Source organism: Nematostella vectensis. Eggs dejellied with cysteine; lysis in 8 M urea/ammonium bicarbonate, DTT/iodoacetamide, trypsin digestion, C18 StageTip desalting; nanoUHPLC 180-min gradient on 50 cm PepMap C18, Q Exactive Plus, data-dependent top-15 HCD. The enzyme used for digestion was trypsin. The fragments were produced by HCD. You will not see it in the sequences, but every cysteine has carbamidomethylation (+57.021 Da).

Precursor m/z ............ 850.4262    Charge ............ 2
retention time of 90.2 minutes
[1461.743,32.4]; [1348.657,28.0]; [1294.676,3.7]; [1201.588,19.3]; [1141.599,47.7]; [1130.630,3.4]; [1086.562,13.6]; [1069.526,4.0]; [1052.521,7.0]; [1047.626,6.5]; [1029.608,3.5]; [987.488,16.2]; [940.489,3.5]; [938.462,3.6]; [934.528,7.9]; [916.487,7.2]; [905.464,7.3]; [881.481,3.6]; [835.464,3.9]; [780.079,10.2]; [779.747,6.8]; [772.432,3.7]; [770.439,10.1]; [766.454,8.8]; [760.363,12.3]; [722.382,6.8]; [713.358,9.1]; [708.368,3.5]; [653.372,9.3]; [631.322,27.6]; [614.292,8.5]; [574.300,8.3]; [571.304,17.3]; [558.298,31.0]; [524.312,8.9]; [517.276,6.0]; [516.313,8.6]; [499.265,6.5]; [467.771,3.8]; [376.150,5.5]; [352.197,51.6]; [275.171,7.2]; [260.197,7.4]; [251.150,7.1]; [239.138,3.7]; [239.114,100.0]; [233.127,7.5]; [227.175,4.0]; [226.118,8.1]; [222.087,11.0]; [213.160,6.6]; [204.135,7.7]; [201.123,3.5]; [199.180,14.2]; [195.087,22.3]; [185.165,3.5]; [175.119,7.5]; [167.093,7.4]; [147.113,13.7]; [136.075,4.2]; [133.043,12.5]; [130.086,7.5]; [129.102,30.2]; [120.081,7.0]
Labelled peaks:
b2	239.114
b3	352.197
y13	1461.743
y1-H2O	129.102
y12	1348.657
y6	631.322
y11	1201.588
y9	987.488
y1	147.113
y10	1086.562
immonium C(cam)	133.043
y7	760.363
b6	713.358
b5	614.292
y5	574.300
y1-NH3	130.086
y2	260.197
int(HL)	251.150
immonium F	120.081
b4	499.265
y4	517.276
b9	1069.526
b8	940.489
Plausible peptides:
* THLFDVNIEGGPCLK [0.99]
Precursor error: -1.2 ppm
Matched intensity: 55%
Bond coverage: 11 of 14
Residues whose order the peaks leave open: T1-H2, N7-I8, P12-C13
Apparently also in the isolation window: LIKDHDIVISCLPYDLHGAIAGK (3+, m/z 850.12): y2 204.135, b2 227.175, y3 275.171, y6 516.313, y7 653.372, b6 722.382, y8 766.454, b7 835.464, y9 881.481, b8 934.528, y11 1141.599, b11 1294.676